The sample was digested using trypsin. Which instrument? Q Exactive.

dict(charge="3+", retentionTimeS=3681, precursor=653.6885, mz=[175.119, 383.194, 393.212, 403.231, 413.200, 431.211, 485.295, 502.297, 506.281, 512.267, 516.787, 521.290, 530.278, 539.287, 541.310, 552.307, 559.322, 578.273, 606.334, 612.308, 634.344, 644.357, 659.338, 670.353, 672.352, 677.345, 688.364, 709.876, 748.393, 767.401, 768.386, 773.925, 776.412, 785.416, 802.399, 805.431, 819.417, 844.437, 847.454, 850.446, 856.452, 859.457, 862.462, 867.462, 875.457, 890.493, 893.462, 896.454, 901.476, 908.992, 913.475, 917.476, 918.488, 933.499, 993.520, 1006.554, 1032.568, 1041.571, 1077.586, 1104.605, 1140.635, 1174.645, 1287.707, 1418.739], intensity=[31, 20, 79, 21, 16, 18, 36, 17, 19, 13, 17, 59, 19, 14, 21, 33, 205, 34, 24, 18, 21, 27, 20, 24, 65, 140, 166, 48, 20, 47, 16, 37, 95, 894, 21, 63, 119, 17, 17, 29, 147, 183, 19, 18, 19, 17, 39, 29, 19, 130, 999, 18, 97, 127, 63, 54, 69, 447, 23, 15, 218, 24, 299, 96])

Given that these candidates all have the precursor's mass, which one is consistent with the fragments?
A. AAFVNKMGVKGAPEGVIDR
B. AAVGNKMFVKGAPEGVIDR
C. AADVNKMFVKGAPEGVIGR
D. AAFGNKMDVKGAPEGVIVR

Answer: B, AAVGNKMFVKGAPEGVIDR. For the b and y ions, the match counts are 17 for A, 25 for B, 3 for C and 2 for D.

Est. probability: 0.99
Peak labels: 175.119 is y1; 383.194 is internal PEGV; 393.212 is y7++; 403.231 is y3; 431.211 is internal GNKM; 502.297 is y4; 506.281 is internal KMFV; 521.290 is y10++; 541.310 is b6; 552.307 is b11++; 559.322 is y5; 606.334 is y17+++; 644.357 is y12++; 670.353 is y6-H2O; 672.352 is b7; 688.364 is y6; 709.876 is y13++; 767.401 is y7-H2O; 768.386 is y7-NH3; 773.925 is y14++; 785.416 is y7; 802.399 is b8-NH3; 819.417 is b8; 850.446 is y16-H2O++; 856.452 is y8; 859.457 is y16++; 890.493 is a9; 896.454 is y9-NH3; 908.992 is y17++; 913.475 is y9; 918.488 is b9; 1041.571 is y10; 1140.635 is y11; 1174.645 is b12; 1287.707 is y12; 1418.739 is y13